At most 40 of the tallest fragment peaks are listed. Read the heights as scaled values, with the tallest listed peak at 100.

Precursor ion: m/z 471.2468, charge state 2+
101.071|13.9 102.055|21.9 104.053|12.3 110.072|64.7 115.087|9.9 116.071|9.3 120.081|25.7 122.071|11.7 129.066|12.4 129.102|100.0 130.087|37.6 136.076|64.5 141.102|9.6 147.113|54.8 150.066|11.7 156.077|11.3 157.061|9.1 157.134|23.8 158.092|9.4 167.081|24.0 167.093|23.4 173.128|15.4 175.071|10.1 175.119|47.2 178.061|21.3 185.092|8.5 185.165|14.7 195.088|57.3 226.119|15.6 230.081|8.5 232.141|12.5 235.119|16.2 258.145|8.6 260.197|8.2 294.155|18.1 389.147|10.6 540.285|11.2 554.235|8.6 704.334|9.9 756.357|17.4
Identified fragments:
ion	m/z
immonium Q	101.07
immonium E	102.06
immonium M	104.05
immonium H	110.07
y1-H2O	129.10
y1-NH3	130.09
y1	147.11
a2	167.09
b2	195.09
y2	260.20
b3	294.16
int(MEQ)	389.15
b5	554.24
Possible sequences:
- GHVMEQLK 0.99
Formula: C40H68N12O12S
Calculated monoisotopic mass: 940.4800 Da
Precursor error: -1.0 ppm
Cleavages seen: 5 of 7
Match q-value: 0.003
Neutral mass: 940.479 Da

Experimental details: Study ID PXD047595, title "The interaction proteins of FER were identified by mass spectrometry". The biological source of the sample is Arabidopsis thaliana. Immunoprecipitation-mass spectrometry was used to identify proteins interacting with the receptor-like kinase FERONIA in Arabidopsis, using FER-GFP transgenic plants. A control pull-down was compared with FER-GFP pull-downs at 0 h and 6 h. Sample details: genotype: FER-GFP transgenic; treatment: FER-GFP pull-down. The digesting enzyme was trypsin. These are HCD spectra acquired on Q Exactive Plus.